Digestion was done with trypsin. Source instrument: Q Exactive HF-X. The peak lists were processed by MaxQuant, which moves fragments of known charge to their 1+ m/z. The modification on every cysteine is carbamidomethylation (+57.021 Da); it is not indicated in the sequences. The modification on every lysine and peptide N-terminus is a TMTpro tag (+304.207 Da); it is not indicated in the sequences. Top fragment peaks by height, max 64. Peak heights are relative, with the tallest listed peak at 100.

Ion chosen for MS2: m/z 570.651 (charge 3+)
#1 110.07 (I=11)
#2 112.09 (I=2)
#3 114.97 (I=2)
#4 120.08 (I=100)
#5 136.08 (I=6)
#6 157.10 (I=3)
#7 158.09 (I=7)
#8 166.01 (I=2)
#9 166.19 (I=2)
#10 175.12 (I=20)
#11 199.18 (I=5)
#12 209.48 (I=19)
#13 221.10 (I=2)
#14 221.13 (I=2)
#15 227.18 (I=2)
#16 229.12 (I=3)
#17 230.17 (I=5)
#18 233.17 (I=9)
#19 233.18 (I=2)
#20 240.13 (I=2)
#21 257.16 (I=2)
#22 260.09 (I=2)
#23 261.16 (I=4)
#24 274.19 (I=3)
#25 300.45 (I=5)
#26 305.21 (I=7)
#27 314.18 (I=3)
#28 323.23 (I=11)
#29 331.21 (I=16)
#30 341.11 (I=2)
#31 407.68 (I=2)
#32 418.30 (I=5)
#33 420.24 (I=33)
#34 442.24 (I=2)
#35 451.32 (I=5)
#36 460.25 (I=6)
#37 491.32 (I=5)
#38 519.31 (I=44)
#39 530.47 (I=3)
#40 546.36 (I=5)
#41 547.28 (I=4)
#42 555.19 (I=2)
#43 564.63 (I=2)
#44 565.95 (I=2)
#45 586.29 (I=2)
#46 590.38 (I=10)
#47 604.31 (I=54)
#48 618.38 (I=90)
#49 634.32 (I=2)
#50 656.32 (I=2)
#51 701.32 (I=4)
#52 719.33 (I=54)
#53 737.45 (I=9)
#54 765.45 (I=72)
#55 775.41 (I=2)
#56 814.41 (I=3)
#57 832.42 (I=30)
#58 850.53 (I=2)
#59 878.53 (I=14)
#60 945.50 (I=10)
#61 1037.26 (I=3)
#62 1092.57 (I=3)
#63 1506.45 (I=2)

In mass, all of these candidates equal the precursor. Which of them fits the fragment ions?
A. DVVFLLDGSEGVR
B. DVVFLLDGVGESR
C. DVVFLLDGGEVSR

The answer is A, DVVFLLDGSEGVR. In terms of matched b and y ions, the counts are 15 for A, 12 for B and 12 for C.

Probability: 0.99
Matched peaks: 120.08 Imm-F, 618.38 b(3), 765.45 b(4), 604.31 y(6), 719.33 y(7), 519.31 b(2), 420.24 b(1), 832.42 y(8), 175.12 y(1), 331.21 y(3), 878.53 b(5), 590.38 a(3), 945.50 y(9), 737.45 a(4), 233.17 FL-CO internal, 158.09 y(1)-NH3, 305.21 intact tag, 460.25 y(4), 491.32 a(2), 199.18 LL-CO internal, 547.28 y(5), 261.16 FL internal, 701.32 y(7)-H2O, 1092.57 y(10), 314.18 y(3)-NH3, 814.41 y(8)-H2O, 274.19 y(2), 157.10 GV internal, 229.12 LD internal, 112.09 Imm-R-NH3, 227.18 LL internal, 257.16 y(2)-NH3, 260.09 DGS internal, 442.24 y(4)-H2O, 850.53 a(5), 586.29 y(6)-H2O